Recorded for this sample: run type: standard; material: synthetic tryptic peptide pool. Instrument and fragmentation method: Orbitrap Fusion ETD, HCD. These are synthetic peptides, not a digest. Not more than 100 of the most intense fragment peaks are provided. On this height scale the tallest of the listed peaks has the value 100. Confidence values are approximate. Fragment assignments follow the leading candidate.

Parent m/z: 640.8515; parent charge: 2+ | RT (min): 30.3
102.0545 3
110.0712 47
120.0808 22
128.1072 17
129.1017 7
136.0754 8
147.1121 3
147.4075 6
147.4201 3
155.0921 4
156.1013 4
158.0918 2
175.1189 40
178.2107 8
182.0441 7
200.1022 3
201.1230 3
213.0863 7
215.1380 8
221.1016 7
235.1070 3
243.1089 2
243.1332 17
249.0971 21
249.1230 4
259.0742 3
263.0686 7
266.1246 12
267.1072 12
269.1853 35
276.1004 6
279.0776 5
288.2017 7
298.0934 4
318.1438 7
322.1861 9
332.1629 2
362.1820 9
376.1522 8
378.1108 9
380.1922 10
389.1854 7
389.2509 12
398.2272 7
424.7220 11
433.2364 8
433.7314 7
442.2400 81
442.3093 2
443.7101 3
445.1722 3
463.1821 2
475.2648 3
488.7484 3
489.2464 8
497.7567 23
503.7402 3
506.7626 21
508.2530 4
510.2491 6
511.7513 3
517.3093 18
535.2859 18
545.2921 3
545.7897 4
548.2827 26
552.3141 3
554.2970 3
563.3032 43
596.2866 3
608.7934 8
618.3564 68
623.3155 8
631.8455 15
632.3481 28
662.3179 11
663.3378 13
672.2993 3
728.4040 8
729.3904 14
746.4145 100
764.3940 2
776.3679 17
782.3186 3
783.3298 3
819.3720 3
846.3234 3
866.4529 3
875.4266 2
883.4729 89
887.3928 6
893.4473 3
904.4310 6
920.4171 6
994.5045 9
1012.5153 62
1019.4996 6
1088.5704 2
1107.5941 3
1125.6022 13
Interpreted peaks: imm. E at 102.0545 | imm. H at 110.0712 | a1 at 128.1072 | b1 at 156.1013 | y1-NH3 at 158.0918 | y1 at 175.1189 | internal TL at 215.1380 | internal IE at 243.1332 | internal EH-H2O at 249.0971 | internal HQ at 266.1246 | internal EH at 267.1072 | b2 at 269.1853 | y2 at 288.2017 | internal IEH-H2O at 362.1820 | internal IEH at 380.1922 | y3 at 389.2509 | b3 at 398.2272 | y7-H2O^2 at 433.2364 | y7-NH3^2 at 433.7314 | y7^2 at 442.2400 | y8-H2O^2 at 497.7567 | y8^2 at 506.7626 | internal IEHQ at 508.2530 | y4 at 517.3093 | b4 at 535.2859 | y9-H2O^2 at 554.2970 | y9^2 at 563.3032 | y5 at 618.3564 | p-H2O^2 at 631.8455 | b5 at 663.3378 | y6-H2O at 728.4040 | y6-NH3 at 729.3904 | y6 at 746.4145 | b6 at 764.3940 | y7-NH3 at 866.4529 | b7-NH3 at 875.4266 | y7 at 883.4729 | y8-H2O at 994.5045 | y8 at 1012.5153 | b9-H2O at 1088.5704 | y9-H2O at 1107.5941 | y9 at 1125.6022
Leading candidate: (ac)-IIEHQTQTLR
Conf.: 0.90
Modifications: acetylation on the N-terminus
Elemental formula: C55H93N17O18
Calculated mass: 1279.6884 Da
Error: -0.0 ppm
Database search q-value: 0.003
Stretches of unproven order: none